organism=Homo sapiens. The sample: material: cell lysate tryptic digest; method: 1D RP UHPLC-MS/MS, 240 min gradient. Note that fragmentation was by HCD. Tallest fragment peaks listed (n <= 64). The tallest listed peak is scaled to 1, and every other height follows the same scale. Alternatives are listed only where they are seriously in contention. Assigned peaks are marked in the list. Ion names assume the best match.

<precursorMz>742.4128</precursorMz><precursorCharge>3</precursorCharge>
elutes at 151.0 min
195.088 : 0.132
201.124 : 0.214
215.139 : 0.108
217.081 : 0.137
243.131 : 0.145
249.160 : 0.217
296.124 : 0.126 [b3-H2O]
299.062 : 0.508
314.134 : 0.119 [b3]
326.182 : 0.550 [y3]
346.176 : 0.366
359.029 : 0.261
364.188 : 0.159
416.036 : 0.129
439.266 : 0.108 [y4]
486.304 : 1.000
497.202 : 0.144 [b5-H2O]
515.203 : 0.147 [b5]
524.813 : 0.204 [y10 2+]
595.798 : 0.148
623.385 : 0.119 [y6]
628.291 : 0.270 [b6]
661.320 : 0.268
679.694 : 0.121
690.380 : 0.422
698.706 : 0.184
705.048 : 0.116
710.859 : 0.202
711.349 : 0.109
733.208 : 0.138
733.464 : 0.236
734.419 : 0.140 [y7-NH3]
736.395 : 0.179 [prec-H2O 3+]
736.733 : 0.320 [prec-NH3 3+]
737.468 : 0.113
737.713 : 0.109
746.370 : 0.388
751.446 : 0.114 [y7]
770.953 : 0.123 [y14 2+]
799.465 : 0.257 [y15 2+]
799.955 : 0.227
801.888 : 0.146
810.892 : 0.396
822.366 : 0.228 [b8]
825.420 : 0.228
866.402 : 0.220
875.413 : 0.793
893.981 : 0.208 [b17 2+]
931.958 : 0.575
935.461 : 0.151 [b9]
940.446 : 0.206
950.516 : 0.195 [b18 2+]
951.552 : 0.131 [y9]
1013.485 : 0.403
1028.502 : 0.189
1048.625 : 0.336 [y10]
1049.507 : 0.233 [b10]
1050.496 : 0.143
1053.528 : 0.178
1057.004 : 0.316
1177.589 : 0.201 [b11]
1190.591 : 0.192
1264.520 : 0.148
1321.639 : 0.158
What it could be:
- (pyro)-QTTSNLGHLNKPSIQALIHGL, probability 99%
Mods: cyclisation to pyroglutamate on the N-terminus
Theoretical neutral mass: 2224.1964 Da
Bond coverage: 13 of 20
Source protein: 26S proteasome non-ATPase regulatory subunit 14 (PSMD14, O00487)